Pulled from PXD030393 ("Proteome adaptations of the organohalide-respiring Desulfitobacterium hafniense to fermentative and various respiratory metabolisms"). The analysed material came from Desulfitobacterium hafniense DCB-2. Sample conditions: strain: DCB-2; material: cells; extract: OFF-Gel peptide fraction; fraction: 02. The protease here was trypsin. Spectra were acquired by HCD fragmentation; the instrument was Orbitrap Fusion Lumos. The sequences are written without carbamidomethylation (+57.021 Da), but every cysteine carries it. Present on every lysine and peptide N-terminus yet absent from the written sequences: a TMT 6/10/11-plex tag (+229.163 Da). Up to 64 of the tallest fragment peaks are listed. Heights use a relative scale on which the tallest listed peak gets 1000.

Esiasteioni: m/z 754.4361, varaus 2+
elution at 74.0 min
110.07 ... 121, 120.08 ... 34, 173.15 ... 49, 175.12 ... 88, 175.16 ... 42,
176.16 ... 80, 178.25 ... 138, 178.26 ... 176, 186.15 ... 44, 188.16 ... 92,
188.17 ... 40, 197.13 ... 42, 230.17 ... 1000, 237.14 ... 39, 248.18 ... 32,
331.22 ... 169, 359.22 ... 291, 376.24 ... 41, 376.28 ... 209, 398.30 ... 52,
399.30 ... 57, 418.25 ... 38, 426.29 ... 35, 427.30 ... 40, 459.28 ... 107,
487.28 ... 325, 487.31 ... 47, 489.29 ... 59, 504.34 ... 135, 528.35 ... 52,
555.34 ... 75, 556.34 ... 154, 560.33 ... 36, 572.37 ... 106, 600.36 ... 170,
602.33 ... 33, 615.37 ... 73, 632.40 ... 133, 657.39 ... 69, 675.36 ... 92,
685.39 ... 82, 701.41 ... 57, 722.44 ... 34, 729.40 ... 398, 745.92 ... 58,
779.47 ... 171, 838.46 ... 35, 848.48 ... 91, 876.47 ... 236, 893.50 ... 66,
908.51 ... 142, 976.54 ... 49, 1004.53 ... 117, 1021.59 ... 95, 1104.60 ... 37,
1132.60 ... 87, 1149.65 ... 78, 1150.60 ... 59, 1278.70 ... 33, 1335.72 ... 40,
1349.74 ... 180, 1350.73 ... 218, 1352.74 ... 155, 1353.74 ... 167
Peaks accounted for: {"376.28": "y1 +K", "504.34": "y2 +Q", "632.40": "y3 +Q", "779.47": "y4 +F", "908.51": "y5 +E", "1021.59": "y6 +L", "1149.65": "y7 +Q", "359.22": "b1 +E", "487.28": "b2 +Q", "600.36": "b3 +L", "729.40": "b4 +E", "876.47": "b5 +F", "1004.53": "b6 +Q", "1132.60": "b7 +Q", "487.31": "y2-NH3", "615.37": "y3-NH3", "331.22": "a1", "459.28": "a2", "572.37": "a3", "701.41": "a4", "848.48": "a5", "976.54": "a6", "1104.60": "a7", "745.92": "precursor-NH3^2+", "120.08": "imm. F", "230.17": "whole tag"}
Proposed sequence: EQLEFQQK (99%)
Elemental formula: C62[13C]8H112N14[15N]2O20 | Calculated mass: 1506.8448 Da | Matched intensity: 60% | Residues whose order the peaks leave open: none